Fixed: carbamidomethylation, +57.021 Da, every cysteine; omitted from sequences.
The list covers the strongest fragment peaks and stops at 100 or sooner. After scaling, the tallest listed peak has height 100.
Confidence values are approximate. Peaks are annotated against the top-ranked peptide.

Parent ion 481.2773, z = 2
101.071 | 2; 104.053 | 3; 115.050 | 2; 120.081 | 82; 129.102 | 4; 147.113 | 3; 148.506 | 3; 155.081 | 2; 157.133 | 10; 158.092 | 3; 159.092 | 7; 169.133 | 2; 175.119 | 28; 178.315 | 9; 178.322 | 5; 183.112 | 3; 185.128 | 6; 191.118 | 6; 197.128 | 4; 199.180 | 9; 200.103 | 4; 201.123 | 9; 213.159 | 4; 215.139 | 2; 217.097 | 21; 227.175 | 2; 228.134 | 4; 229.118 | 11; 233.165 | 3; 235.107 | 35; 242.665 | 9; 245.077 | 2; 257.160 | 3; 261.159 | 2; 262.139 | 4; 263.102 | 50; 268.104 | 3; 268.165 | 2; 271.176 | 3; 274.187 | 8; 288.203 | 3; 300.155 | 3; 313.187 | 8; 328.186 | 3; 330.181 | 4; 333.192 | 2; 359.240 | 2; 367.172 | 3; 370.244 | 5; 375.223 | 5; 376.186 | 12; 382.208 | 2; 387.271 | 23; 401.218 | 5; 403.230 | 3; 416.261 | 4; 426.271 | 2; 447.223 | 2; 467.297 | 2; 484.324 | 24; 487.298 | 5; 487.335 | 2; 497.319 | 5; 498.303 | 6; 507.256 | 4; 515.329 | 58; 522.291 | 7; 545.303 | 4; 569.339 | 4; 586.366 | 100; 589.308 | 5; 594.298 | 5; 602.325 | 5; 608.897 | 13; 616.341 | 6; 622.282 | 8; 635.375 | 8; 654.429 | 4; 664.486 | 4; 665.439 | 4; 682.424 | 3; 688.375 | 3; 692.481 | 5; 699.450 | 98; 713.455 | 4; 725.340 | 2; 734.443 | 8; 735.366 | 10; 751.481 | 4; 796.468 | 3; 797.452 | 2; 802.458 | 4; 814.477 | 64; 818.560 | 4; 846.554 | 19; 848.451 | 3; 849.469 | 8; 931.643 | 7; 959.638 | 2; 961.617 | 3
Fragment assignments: 175.119 = y(1) +R | 274.187 = y(2) +V | 387.271 = y(3) +L | 515.329 = y(4) +Q | 586.366 = y(5) +A | 699.450 = y(6) +L | 814.477 = y(7) +D | 263.102 = b(2) +FD | 376.186 = b(3) +L | 447.223 = b(4) +A | 158.092 = y(1)-NH3 | 257.160 = y(2)-NH3 | 370.244 = y(3)-NH3 | 497.319 = y(4)-H2O | 498.303 = y(4)-NH3 | 569.339 = y(5)-NH3 | 682.424 = y(6)-NH3 | 796.468 = y(7)-H2O | 797.452 = y(7)-NH3 | 235.107 = a(2) | 157.133 = internal LA-CO | 185.128 = internal LA | 200.103 = internal AQ | 213.159 = internal LV | 300.155 = internal DLA | 313.187 = internal LAQ | 426.271 = internal LAQL | 101.071 = Imm-Q | 120.081 = Imm-F
Matches:
1. FDLAQLVR (confidence 0.99)
Molecular formula: C44H72N12O12 | Calculated mass: 960.5393 Da | Intensity explained: 63% | Measured neutral mass: 960.540 Da
Further peaks fit a co-eluting peptide: LDVLFLDK [z=2] - 147.113 = y(1) | 229.118 = b(2) | 262.139 = y(2) | 328.186 = b(3) | 375.223 = y(3) | 522.291 = y(4) | 635.375 = y(5) | 734.443 = y(6) | 849.469 = y(7)

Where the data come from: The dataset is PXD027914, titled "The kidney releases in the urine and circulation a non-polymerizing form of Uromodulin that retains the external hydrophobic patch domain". Conditions of this sample: organism: Homo sapiens; method: Orbitrap Fusion Lumos, trypsin digest, EThcD. The protease here was trypsin. Fragmentation used: HCD.